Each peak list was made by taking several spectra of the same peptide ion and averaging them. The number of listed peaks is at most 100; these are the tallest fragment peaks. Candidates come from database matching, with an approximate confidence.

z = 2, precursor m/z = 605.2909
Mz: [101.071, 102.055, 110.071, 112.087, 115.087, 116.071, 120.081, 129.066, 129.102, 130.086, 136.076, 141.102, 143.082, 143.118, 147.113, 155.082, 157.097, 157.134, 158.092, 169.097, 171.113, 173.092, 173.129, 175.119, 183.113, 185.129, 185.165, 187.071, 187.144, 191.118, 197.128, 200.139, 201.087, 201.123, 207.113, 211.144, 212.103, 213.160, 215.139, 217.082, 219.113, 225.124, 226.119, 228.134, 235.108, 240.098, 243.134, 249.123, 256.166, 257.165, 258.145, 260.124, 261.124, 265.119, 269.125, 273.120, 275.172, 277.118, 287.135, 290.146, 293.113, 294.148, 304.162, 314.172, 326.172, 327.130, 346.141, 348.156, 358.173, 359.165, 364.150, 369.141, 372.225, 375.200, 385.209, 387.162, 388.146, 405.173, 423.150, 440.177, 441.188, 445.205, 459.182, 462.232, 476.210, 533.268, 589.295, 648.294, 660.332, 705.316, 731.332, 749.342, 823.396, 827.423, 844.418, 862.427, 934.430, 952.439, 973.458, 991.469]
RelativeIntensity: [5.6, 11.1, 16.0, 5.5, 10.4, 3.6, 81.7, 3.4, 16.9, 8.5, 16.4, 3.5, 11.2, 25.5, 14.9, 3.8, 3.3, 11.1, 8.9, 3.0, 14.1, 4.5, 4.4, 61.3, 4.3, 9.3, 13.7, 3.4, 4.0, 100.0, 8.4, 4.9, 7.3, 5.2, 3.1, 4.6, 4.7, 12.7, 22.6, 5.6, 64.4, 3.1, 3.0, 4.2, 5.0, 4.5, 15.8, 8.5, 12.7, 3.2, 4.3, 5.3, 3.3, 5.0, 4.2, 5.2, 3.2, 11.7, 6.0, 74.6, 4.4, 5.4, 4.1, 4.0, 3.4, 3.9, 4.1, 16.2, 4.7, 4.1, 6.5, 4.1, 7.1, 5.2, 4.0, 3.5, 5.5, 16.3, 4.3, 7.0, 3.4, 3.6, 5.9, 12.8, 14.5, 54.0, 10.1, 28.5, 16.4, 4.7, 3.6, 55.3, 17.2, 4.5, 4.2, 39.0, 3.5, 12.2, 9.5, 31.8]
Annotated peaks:
m/z 175.119: y1
m/z 304.162: y2
m/z 375.200: y3
m/z 462.232: y4
m/z 533.268: y5
m/z 648.294: y6
m/z 749.342: y7
m/z 862.427: y8
m/z 991.469: y9
m/z 219.113: b2
m/z 348.156: b3
m/z 158.092: y1-NH3
m/z 287.135: y2-NH3
m/z 358.173: y3-NH3
m/z 445.205: y4-NH3
m/z 731.332: y7-H2O
m/z 844.418: y8-H2O
m/z 973.458: y9-H2O
m/z 191.118: a2
m/z 173.092: internal AE-CO
m/z 187.071: internal DA
m/z 187.144: internal LT-CO
m/z 197.128: internal LT-H2O
m/z 201.087: internal AE
m/z 215.139: internal LT
m/z 217.082: internal TD
m/z 225.124: internal EL-H2O
m/z 243.134: internal EL
m/z 249.123: internal FE-CO
m/z 277.118: internal FE
m/z 102.055: imm(E)
m/z 112.087: imm(R-NH3)
m/z 120.081: imm(F)
Candidate sequences: {"AFELTDASAER": "99%"}
Modifications: none
Calculated monoisotopic mass: 1208.5673 Da
Explained intensity: 56%
Cleavages seen: 9 of 10
Source protein: Aconitate hydratase B (acnB, P36683)
Location: 592-602
Protein's organism: Escherichia coli
Residues whose order the peaks leave open: A1-F2

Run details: Sample: Escherichia coli. Fragmentation technique: HCD.